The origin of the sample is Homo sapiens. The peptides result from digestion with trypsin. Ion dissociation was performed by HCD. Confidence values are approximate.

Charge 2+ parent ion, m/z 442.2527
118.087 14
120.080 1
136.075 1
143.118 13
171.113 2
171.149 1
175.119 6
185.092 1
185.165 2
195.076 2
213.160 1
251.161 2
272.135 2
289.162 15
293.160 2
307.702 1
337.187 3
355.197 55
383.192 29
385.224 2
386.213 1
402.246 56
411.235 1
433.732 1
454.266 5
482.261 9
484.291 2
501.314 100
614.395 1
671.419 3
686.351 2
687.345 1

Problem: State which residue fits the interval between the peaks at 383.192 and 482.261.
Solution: With a residue mass of 99.068, valine (V) matches the gap of 99.069.

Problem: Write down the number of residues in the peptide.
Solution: It contains 8 residues.

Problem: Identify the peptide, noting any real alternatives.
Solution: (-17.03)-QTGIVLNR, probability 0.99

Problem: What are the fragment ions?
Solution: 175.119 y1+ +R | 289.162 y2+ +N | 402.246 y3+ +L | 501.314 y4+ +V | 251.161 y4++ | 614.395 y5+ +I | 307.702 y5++ | 671.419 y6+ +G | 383.192 b4+ | 482.261 b5+ +V | 272.135 y2-NH3+ | 484.291 y4-NH3+ | 195.076 b2-H2O+ | 185.092 a2+ | 355.197 a4+ | 454.266 a5+ | 143.118 internal-GI-CO | 171.113 internal-GI | 185.165 internal-IV-CO | 213.160 internal-IV